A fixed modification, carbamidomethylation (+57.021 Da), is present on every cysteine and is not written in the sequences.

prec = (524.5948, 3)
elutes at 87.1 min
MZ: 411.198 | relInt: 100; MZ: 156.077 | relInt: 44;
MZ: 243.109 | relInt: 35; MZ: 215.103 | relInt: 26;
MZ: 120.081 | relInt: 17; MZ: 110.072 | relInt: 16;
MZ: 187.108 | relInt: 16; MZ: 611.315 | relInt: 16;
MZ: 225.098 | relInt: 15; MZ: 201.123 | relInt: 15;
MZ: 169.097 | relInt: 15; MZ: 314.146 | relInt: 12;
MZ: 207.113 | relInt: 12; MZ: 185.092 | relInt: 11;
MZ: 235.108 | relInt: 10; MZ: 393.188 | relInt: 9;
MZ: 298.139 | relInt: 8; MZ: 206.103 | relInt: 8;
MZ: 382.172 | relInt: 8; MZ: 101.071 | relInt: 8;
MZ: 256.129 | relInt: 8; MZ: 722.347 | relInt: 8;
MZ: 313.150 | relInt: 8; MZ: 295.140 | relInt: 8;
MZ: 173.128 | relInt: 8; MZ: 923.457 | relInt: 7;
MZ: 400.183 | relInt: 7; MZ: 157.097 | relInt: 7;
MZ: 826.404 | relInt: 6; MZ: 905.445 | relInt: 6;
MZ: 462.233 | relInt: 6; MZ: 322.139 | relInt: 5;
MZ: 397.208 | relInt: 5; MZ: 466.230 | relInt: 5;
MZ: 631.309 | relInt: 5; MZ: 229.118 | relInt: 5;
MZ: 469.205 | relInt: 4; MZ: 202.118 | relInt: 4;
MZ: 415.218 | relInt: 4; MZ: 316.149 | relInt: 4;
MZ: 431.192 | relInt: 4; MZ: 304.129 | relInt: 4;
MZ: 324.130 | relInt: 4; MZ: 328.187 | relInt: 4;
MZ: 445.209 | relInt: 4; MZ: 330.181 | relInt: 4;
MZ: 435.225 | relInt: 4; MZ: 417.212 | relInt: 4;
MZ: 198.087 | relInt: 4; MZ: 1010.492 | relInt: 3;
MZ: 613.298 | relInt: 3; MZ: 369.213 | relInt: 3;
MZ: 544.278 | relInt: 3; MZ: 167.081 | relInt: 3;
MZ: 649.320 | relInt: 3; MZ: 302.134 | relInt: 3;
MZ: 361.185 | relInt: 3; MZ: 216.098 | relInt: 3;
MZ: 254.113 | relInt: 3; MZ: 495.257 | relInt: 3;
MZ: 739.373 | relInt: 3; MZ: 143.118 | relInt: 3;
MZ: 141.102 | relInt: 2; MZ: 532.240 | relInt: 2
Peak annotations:
- imm Q, 101.071
- imm H, 110.072
- imm F, 120.081
- int(PA-CO), 141.102
- y1+, 156.077
- int(SP-CO), 157.097
- int(SP-H2O), 167.081
- int(PA), 169.097
- int(LS-CO), 173.128
- int(SP), 185.092
- a2+, 187.108
- int(SQ-H2O), 198.087
- int(LS), 201.123
- y4++, 206.103
- int(SF-CO), 207.113
- b2+, 215.103
- int(SQ), 216.098
- y2-H2O+, 225.098
- int(DL), 229.118
- int(SF), 235.108
- y2+, 243.109
- int(PAS), 256.129
- int(PSQ-H2O), 295.140
- int(DLS-H2O), 298.139
- int(SFS-H2O), 304.129
- int(PSQ), 313.150
- y3+, 314.146
- int(DLS), 316.149
- int(SFS), 322.139
- b3+, 328.187
- y7-H2O++, 361.185
- int(SLPA), 369.213
- y4-H2O+, 393.188
- b4-H2O+, 397.208
- int(SPSQ), 400.183
- y4+, 411.198
- b4+, 415.218
- int(LSFS), 435.225
- y9++, 462.233
- b5-H2O+, 544.278
- y6+, 611.315
- b6-H2O+, 631.309
- b6+, 649.320
- y7-NH3+, 722.347
- y7+, 739.373
- y8+, 826.404
- y9-H2O+, 905.445
- y9+, 923.457
- y10+, 1010.492
ID: VDLSFSPSQSLPASH
Est. probability: 99%
PTMs: none
Molecular formula: C69H106N18O24
Error: -0.1 ppm
Intensity explained: 91%
Bond coverage: 12 of 14
Protein match: Alpha-2-macroglobulin (A2M, P01023)
Protein's organism: Homo sapiens

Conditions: The biological material was derived from Homo sapiens. Experimental condition: extract: depleted plasma, basic reversed-phase peptide fraction; fraction: 1. For these spectra the fragmentation method was HCD.